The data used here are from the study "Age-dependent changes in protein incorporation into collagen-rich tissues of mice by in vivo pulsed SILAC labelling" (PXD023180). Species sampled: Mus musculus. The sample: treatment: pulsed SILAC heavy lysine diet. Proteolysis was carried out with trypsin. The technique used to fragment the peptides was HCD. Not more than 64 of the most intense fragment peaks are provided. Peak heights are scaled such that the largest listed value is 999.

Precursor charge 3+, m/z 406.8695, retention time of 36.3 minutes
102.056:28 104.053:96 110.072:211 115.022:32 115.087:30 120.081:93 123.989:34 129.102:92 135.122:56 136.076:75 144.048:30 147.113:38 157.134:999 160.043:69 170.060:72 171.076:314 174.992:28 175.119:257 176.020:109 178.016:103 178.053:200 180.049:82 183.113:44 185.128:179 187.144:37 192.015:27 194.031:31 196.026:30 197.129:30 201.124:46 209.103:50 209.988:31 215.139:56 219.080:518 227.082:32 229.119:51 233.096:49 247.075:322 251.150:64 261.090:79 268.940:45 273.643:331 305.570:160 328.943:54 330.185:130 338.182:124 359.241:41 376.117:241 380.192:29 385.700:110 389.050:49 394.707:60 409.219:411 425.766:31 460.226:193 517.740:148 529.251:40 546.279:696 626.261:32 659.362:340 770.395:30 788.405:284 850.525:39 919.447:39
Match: ALDMEIHAYR, probability 0.99
Elemental formula: C53H83N15O16S
Calculated mass: 1217.5863 Da
Error: +0.3 ppm
Explained intensity: 74%
Cleavages seen: 8 of 9
Peptide ends: one end was not made by the enzyme
Stretches of unproven order: A1-L2
Fragment annotation: 102.06: imm(E), 104.05: imm(M), 110.07: imm(H), 136.08: imm(Y), 157.13: a2, 175.12: y1, 185.13: b2, 201.12: internal-LD-CO, 209.10: internal-HA, 219.08: internal-DM-CO, 229.12: internal-LD, 233.10: internal-ME-CO, 247.08: internal-DM, 251.15: internal-IH, 261.09: internal-ME, 273.64: y4²⁺, 330.19: y5²⁺, 338.18: y2, 376.12: internal-DME, 380.19: internal-EIH, 385.70: y6-H2O²⁺, 394.71: y6²⁺, 409.22: y3, 460.23: y7²⁺, 517.74: y8²⁺, 529.25: y4-NH3, 546.28: y4, 659.36: y5, 770.40: y6-H2O, 788.41: y6, 919.45: y7